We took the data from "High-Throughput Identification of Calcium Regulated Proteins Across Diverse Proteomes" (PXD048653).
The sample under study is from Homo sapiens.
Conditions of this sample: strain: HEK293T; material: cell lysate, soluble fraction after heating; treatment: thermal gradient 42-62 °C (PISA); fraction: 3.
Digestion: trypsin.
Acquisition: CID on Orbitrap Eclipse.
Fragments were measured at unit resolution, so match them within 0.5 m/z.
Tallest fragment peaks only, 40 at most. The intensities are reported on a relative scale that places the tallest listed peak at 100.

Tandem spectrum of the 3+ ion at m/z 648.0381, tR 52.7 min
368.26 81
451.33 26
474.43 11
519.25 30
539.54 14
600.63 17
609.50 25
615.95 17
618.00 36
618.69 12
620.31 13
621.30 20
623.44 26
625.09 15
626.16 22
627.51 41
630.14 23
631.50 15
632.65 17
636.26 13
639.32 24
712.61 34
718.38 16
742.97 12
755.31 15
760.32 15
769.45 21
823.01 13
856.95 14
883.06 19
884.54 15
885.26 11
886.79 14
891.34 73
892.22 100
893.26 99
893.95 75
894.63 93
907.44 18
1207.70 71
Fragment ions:
368.26 y3^2
451.33 y1
519.25 b2
539.54 y7^2
712.61 y10^2
718.38 b4
1207.70 b9
Ranking: {"[TMTpro]-VDAQFGGIDQRK[TMTpro]": "very high"}
Modified residues: a TMTpro tag on the N-terminus and a TMTpro tag on K12
Chemical formula: C73[13C]14H142N20[15N]4O25
Theoretical neutral mass: 1941.0929 Da
Share of listed intensity explained: 22%
Backbone bonds with an ion: 5 of 11
Protein: Tyrosine--tRNA ligase, cytoplasmic (YARS1, P54577)
Protein's organism: Homo sapiens